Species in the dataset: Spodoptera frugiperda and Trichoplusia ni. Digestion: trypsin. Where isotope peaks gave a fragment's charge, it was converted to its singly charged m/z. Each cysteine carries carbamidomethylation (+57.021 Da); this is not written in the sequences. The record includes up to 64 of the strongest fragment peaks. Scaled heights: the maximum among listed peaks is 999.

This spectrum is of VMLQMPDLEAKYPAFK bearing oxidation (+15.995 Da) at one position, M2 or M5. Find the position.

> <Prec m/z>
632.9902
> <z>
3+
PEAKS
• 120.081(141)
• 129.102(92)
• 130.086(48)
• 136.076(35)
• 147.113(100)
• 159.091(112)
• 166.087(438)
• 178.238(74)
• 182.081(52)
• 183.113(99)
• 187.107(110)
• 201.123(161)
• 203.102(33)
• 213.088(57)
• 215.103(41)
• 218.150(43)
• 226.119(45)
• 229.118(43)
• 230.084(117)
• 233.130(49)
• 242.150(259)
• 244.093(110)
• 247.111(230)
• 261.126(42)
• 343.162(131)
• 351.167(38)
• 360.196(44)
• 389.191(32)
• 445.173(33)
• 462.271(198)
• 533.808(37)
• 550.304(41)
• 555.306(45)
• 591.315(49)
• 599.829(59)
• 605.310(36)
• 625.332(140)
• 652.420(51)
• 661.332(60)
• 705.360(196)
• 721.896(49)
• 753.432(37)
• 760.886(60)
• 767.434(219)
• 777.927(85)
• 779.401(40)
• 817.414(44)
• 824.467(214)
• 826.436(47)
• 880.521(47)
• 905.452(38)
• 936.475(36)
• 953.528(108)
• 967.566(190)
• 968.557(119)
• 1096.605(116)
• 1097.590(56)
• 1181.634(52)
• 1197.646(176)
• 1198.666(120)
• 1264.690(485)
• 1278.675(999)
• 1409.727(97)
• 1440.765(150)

The modification must be on M2, not on M5, to fit b2 at 247.111, y12²⁺ at 705.360 and y12 at 1409.727. Modified at M2: VM[Oxidation]LQMPDLEAKYPAFK.

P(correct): 98%
Ion assignments: 147.113 y1 | 183.113 y3²⁺ | 462.271 y4 | 625.332 y5 | 753.432 y6 | 824.467 y7 | 533.808 y9²⁺ | 1181.634 y10 | 591.315 y10²⁺ | 1278.675 y11 | 1409.727 y12 | 705.360 y12²⁺ | 247.111 b2 | 360.196 b3 | 129.102 y1-H2O | 130.086 y1-NH3 | 936.475 y8-NH3 | 760.886 y13-NH3²⁺ | 817.414 y14-NH3²⁺ | 201.123 int(DL-CO) | 213.088 int(PD) | 229.118 int(DL) | 233.130 int(M[Oxidation]L-CO) | 242.150 int(LQ) | 261.126 int(M[Oxidation]L) | 120.081 Imm-F | 136.076 Imm-Y